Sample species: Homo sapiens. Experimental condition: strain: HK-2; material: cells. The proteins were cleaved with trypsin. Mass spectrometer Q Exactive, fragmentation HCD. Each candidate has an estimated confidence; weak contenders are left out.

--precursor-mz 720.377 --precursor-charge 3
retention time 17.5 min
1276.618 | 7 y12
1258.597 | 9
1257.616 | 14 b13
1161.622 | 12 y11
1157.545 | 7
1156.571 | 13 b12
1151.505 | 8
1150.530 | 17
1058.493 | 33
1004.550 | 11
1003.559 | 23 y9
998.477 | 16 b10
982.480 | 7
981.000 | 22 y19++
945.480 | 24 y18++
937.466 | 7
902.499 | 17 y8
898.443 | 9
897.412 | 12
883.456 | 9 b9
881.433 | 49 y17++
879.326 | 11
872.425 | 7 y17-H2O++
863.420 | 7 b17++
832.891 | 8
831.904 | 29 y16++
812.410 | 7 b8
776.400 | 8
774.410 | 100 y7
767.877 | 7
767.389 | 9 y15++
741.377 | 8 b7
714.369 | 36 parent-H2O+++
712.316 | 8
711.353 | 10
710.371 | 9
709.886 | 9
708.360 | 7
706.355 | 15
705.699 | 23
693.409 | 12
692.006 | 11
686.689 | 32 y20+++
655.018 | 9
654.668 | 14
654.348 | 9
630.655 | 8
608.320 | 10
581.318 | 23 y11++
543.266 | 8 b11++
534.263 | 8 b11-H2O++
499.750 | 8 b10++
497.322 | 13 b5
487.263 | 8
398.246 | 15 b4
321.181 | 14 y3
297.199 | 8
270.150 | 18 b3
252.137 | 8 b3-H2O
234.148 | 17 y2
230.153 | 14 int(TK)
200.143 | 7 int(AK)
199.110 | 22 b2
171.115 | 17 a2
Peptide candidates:
  TPAKVEDAADSATKPENLSSK (prob. 0.99)
Calculated mass: 2158.0754 Da
Matched intensity: 66%
Protein: Proliferation marker protein Ki-67 (MKI67, P46013)
Species: Homo sapiens